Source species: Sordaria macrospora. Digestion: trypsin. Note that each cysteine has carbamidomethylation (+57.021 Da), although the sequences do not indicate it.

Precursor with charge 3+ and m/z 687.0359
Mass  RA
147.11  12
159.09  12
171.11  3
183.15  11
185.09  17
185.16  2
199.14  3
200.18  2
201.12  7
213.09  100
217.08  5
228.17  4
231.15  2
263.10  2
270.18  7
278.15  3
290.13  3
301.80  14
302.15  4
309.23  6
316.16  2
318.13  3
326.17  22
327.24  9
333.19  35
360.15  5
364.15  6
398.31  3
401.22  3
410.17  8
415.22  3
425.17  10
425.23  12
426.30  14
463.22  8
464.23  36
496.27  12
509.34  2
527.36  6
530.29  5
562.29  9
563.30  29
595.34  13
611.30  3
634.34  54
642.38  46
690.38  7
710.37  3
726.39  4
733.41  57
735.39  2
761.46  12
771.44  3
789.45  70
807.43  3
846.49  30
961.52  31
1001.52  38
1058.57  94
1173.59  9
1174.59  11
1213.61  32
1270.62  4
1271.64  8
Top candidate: KVVVTDFPDPDIVAVMWK
Probability: 99%
Precursor error: -0.1 ppm; Backbone bonds with an ion: 16 of 17; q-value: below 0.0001; From protein: Protein N-terminal and lysine N-methyltransferase EFM7 (EFM7, A0A8S8ZCM8); Organism: Sordaria macrospora; Neutral mass: 2058.086 Da; Order not shown by the fragments: K1-V2
Peak assignments: 147.11 y1, 159.09 Imm-W, 171.11 int VA, 185.09 int PD-CO, 199.14 int VV, 200.18 a2, 201.12 int VT, 213.09 int PD, 217.08 int TD, 228.17 b2, 263.10 int DF, 270.18 int VAV, 290.13 int MW-CO, 302.15 int AVM, 309.23 b3-H2O, 318.13 int MW, 326.17 int PDI, 327.24 b3, 333.19 y2, 360.15 int DFP, 364.15 int TDF, 398.31 a4, 401.22 int VAVM, 415.22 int VVTD, 426.30 b4, 463.22 int VTDF, 464.23 y3, 509.34 b5-H2O, 527.36 b5, 563.30 y4, 634.34 y5, 642.38 b6, 733.41 y6, 761.46 a7, 771.44 b7-H2O, 789.45 b7, 846.49 y7, 961.52 y8, 1001.52 b9, 1058.57 y9, 1173.59 y10, 1174.59 y10 iso1, 1213.61 b11